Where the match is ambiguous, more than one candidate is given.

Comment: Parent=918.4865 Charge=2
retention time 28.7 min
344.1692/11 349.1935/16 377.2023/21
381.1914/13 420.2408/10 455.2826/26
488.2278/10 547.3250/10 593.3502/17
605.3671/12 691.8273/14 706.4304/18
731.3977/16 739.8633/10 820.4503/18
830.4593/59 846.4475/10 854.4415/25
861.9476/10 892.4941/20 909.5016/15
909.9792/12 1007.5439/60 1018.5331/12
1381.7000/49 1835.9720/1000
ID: IVIEHLDADPEKVTEK, probability 90%
Share of listed intensity explained: 80%
Cleavages seen: 5 of 15
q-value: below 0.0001
Protein match: Acyl carrier protein (acpP, B8GVP4)
Location: 11-26
Taxon: Caulobacter vibrioides
Measured neutral mass: 1834.958 Da
Marked peaks: 377.2023: y3; 455.2826: b4; 820.4503: b7; 830.4593: y7; 861.9476: y15 2+; 909.9792: p-NH3 2+; 1381.7000: y12; 1835.9720: p

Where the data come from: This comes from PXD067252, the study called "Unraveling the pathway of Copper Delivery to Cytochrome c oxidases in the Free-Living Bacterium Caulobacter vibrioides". The sample comes from Caulobacter vibrioides NA1000. Conditions of this sample: strain: NA1000; material: whole cells. Protease: trypsin. Recorded on timsTOF Pro.